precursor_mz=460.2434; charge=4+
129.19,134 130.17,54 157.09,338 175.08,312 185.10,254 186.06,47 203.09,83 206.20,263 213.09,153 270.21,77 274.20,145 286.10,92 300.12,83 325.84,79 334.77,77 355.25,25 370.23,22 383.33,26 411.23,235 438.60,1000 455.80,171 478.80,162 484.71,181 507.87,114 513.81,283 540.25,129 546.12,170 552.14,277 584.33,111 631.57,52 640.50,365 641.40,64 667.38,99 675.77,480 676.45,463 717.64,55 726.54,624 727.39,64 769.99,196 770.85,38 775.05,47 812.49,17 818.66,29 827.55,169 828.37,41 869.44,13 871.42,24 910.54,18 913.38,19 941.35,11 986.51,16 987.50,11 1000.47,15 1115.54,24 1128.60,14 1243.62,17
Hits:
1) SPDSTANVRIEEKHVR: confident, 99%
Theoretical neutral mass: 1836.9442 Da
Mass error: +0.1 ppm
Explained intensity: 61%
Source protein: SLIT-ROBO Rho GTPase-activating protein 2 (Srgap2, Q91Z67)
Protein's organism: Mus musculus
Observed mass: 1836.944 Da
Annotated peaks: 175.08: y1, 274.20: y2, 411.23: y3, 206.20: y3²⁺, 270.21: y4²⁺, 334.77: y5²⁺, 640.50: y10²⁺, 675.77: y11²⁺, 726.54: y12²⁺, 484.71: y12³⁺, 769.99: y13²⁺, 513.81: y13³⁺, 827.55: y14²⁺, 552.14: y14³⁺, 584.33: y15³⁺, 185.10: b2, 300.12: b3, 631.57: y10-H2O²⁺, 717.64: y12-H2O²⁺, 478.80: y12-H2O³⁺, 818.66: y14-H2O²⁺, 546.12: y14-H2O³⁺, 157.09: a2 or y1-H2O

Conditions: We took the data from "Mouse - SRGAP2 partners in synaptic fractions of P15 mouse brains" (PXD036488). Source organism: Mus musculus. Experimental condition: strain: Swiss; material: brain synaptic membrane fraction; time: postnatal day 15; extract: co-immunoprecipitation, on-bead tryptic digest. For digestion, trypsin was used. Peptides were fragmented with HCD and the spectra were recorded on Orbitrap Fusion. Expect fragment mass errors of up to 0.5 m/z.